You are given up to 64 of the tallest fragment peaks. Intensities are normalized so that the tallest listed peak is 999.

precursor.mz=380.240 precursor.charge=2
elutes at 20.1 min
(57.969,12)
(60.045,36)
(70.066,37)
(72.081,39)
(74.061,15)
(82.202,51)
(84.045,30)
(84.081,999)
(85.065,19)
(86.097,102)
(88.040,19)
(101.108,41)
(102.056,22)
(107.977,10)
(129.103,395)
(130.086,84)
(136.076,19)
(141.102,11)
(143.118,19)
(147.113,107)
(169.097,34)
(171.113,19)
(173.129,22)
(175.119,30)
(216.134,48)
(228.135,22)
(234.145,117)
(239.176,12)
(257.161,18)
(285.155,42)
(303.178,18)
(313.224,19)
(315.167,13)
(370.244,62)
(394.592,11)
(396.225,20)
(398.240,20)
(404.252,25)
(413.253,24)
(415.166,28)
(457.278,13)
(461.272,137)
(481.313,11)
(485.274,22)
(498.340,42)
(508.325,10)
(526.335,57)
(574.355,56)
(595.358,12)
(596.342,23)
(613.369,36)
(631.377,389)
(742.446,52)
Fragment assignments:
147.113 → y1
234.145 → y2
404.252 → y4
461.272 → y5
574.355 → y6
631.377 → y7
413.253 → b5
526.335 → b6
613.369 → b7
129.103 → y1-H2O
130.086 → y1-NH3
216.134 → y2-H2O
169.097 → b2-NH3
396.225 → b5-NH3
508.325 → b6-H2O
595.358 → b7-H2O
596.342 → b7-NH3
101.108 → a1
498.340 → a6
228.135 → internal GLG
285.155 → internal GLGG
315.167 → internal GGLS
60.045 → imm S
84.081 → imm K-NH3
86.097 → imm L/I
Top candidate: KGLGGLSK
Match confidence: 0.99
Next best: none in contention
Elemental formula: C33H62N10O10 | Theoretical neutral mass: 758.4650 Da | Bond coverage: 7 of 7 | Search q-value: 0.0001 | Neutral mass: 758.465 Da | Order not fixed by the main ion series: none

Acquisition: The sample was sourced from Schistosoma mansoni. The sample: material: esophageal fragment; time: adult, 45 days after mouse infection. Protease used: trypsin.